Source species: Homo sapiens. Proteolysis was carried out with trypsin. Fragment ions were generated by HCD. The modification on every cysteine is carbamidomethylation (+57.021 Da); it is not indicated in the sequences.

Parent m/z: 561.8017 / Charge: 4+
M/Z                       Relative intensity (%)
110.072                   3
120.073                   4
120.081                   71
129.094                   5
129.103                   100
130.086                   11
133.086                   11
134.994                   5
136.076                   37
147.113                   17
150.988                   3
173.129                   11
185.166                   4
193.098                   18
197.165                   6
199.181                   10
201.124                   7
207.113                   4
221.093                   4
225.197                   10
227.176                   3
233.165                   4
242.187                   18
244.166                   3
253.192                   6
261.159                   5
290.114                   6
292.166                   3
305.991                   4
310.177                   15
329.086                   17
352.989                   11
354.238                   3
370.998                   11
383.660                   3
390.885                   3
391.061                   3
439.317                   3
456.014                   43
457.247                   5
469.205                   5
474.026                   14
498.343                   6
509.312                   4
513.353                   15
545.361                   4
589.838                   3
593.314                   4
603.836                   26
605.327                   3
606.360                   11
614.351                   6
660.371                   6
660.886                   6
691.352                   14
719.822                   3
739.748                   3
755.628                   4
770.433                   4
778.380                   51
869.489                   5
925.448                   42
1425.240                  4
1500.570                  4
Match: LKKEDADRIHIFSSFFYK 99%
Molecular formula: C106H158N26O28
Monoisotopic mass: 2243.1739 Da
Precursor error: +1.7 ppm
Intensity explained: 57%
Protein match: Sentrin-specific protease 6 (SENP6, Q9GZR1)
Location: 699-716
Taxon: Homo sapiens
Observed mass: 2243.178 Da
Order taken from the database: L1-K2, K3-D5, A6-H10, S14-F15
Annotation:
mz,ion
147.113,y1
310.177,y2
457.247,y3
691.352,y5
778.380,y6
925.448,y7
242.187,b2
614.351,b5
603.836,b10 2+
660.371,b11 2+
129.103,y1-H2O
130.086,y1-NH3
292.166,y2-H2O
233.165,internal IF-CO
261.159,internal IF
110.072,H immonium
120.081,F immonium
136.076,Y immonium